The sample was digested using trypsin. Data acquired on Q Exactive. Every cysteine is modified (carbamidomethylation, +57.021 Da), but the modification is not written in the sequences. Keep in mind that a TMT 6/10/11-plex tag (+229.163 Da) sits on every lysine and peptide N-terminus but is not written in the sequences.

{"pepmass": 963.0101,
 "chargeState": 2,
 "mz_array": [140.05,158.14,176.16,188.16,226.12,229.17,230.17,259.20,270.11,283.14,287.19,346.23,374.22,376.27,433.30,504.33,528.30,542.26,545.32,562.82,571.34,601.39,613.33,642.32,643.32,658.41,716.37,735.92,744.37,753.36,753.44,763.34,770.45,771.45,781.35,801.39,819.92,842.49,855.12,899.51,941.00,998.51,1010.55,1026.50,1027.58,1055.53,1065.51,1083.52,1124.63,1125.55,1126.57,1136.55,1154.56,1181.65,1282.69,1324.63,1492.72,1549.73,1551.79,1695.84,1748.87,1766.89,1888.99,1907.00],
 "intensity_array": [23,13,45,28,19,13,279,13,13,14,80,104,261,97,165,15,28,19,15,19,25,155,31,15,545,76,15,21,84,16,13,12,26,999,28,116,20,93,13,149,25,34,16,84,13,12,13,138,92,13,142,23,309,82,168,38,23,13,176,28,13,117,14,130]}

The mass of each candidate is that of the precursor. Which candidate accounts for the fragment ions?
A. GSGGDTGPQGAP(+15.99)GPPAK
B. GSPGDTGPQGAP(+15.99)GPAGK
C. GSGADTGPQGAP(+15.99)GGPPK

Select B (GSPGDTGPQGAP(+15.99)GPAGK). Looking at matched b and y ions, we get 6 for A, 27 for B and 6 for C.

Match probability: 90%
Assigned peaks: 226.12 = PQ internal, 230.17 = intact tag, 259.20 = a1, 270.11 = PGD internal, 283.14 = GPQ internal, 287.19 = b1, 346.23 = a2, 374.22 = b2, 376.27 = y1, 433.30 = y2, 504.33 = y3, 528.30 = b4, 562.82 = y10 2+, 601.39 = y4, 643.32 = b5, 658.41 = y5, 716.37 = a6, 744.37 = b6, 771.45 = y6, 801.39 = b7, 819.92 = y16 2+, 842.49 = y7, 899.51 = y8, 998.51 = a9, 1010.55 = y9-NH3, 1026.50 = b9, 1027.58 = y9, 1055.53 = a10, 1065.51 = b10-H2O, 1083.52 = b10, 1124.63 = y10, 1126.57 = a11, 1136.55 = b11-H2O, 1154.56 = b11, 1181.65 = y11, 1282.69 = y12, 1324.63 = b13, 1492.72 = b15, 1549.73 = b16, 1551.79 = y15